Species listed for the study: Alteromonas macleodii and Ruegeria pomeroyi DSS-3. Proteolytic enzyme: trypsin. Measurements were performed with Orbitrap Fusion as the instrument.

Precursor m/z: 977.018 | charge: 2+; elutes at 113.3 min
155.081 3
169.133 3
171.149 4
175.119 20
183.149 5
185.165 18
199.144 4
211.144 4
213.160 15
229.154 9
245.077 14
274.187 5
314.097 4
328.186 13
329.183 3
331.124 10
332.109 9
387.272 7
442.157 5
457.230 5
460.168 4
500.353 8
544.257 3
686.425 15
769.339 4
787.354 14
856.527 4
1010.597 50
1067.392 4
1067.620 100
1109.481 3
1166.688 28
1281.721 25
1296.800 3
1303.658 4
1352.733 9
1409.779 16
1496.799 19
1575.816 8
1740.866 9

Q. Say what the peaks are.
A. 175.12 y1, 274.19 y2, 387.27 y3, 500.35 y4, 686.43 y6, 856.53 y8, 1010.60 y10, 1067.62 y11, 1166.69 y12, 1281.72 y13, 1352.73 y14, 1409.78 y15, 1496.80 y16, 1740.87 y18, 213.16 b2, 328.19 b3, 457.23 b4, 544.26 b5, 787.35 b8, 769.34 b8-H2O, 185.17 a2, 155.08 int(GP), 245.08 int(DE), 314.10 int(DES-H2O), 331.12 int(SGAD), 332.11 int(DES)

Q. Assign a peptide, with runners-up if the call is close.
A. LVDESGADVGPGGLGELLVR (prob. 99%)